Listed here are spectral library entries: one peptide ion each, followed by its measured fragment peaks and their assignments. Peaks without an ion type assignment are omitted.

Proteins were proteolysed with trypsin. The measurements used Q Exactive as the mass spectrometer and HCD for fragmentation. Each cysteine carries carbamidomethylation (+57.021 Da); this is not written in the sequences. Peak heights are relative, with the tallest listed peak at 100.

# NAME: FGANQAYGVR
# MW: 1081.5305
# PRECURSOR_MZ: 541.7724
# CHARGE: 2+
101.071 6 "imm. Q", 120.080 100 "imm. F", 129.066 5 "internal GA"
136.076 5 "imm. Y", 158.092 7 "y1-NH3", 175.118 21 "y1"
177.102 17 "a2", 186.087 4 "internal AN", 205.097 36 "b2"
243.108 7 "internal NQ", 276.134 7 "b3", 314.146 4 "internal ANQ"
314.181 3 "y3-NH3", 331.207 15 "y3", 390.177 4 "b4"
477.243 3 "y4-NH3", 494.271 21 "y4", 565.308 26 "y5"
676.335 6 "y6-NH3", 693.368 10 "y6", 807.410 14 "y7"
878.445 9 "y8", 918.437 3 "y9-NH3", 935.467 13 "y9"
How sure: very strong, 99%

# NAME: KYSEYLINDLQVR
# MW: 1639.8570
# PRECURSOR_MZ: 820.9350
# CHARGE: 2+
101.071 17 "imm. Q", 101.107 18 "a1", 102.055 10 "imm. E"
136.075 100 "imm. Y", 158.091 11 "y1-NH3", 175.118 57 "y1"
199.070 14 "internal SE-H2O", 200.139 11 "internal IN-CO", 201.122 18 "internal DL-CO"
217.080 15 "internal SE", 228.133 12 "internal IN", 229.118 19 "internal DL"
251.102 15 "internal YS", 264.170 17 "a2", 274.154 31 "b2-H2O"
274.183 13 "y2", 275.137 29 "b2-NH3", 292.163 48 "b2"
362.131 15 "internal YSE-H2O", 380.144 46 "internal YSE", 385.218 12 "y3-NH3"
402.243 19 "y3", 493.227 12 "internal SEYL", 515.328 84 "y4"
630.354 17 "y5", 744.393 80 "y6", 784.373 16 "b6"
812.416 14 "p-NH3^2", 812.911 18 "p-NH3^2+i", 857.481 84 "y7"
897.454 14 "b7", 970.560 63 "y8", 1133.617 43 "y9"
1134.627 46 "y9+i", 1262.664 13 "y10", 1349.689 60 "y11"
1350.703 62 "y11+i", 1512.733 23 "y12"
How sure: very strong, 99%

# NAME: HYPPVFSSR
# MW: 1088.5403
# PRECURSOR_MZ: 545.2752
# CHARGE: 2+
110.071 100 "imm. H", 120.081 18 "imm. F", 136.075 20 "imm. Y"
169.133 8 "internal PV-CO", 175.118 11 "y1", 197.127 5 "internal PV"
273.133 78 "a2", 294.180 4 "internal PPV", 301.128 48 "b2"
346.688 6 "y6^2", 395.215 18 "y7^2", 496.247 7 "y4"
595.316 7 "y5", 692.374 13 "y6", 789.420 74 "y7"
How sure: very strong, 99%

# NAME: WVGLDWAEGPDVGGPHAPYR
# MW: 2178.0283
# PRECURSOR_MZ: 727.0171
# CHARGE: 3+
110.071 42 "imm. H", 136.075 13 "imm. Y", 143.118 12 "internal GL-CO"
159.091 89 "imm. W", 171.113 7 "internal GL", 175.119 25 "y1"
201.086 6 "internal AE", 213.086 9 "internal PD", 258.160 100 "a2"
270.108 13 "internal GPD", 274.118 14 "internal DW-CO", 286.156 26 "b2"
302.113 14 "internal DW", 343.176 22 "b3", 362.183 8 "y6-NH3^2"
373.150 7 "internal DWA", 418.207 6 "y3-NH3", 427.715 8 "y8^2"
435.234 52 "y3", 477.251 21 "y9^2", 506.273 24 "y4"
583.292 14 "y11^2", 611.800 30 "y12^2", 667.312 11 "y13-H2O^2"
676.322 11 "y13^2", 711.846 13 "y14^2", 740.381 15 "y6"
797.401 15 "y7", 854.424 48 "y8", 953.487 16 "y9"
1165.570 11 "y11", 1222.596 17 "y12", 1351.619 6 "y13"
How sure: very strong, 99%

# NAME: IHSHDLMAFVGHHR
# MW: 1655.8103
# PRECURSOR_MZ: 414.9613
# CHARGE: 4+
104.053 18 "imm. M", 110.071 98 "imm. H", 120.081 100 "imm. F"
175.118 82 "y1", 225.119 12 "y3^2", 251.149 10 "b2"
253.634 10 "y4^2", 295.637 30 "b5^2", 312.177 19 "y2"
340.123 12 "internal SHD", 506.257 47 "y4", 605.325 17 "y5"
752.386 11 "y6"
How sure: very strong, 99%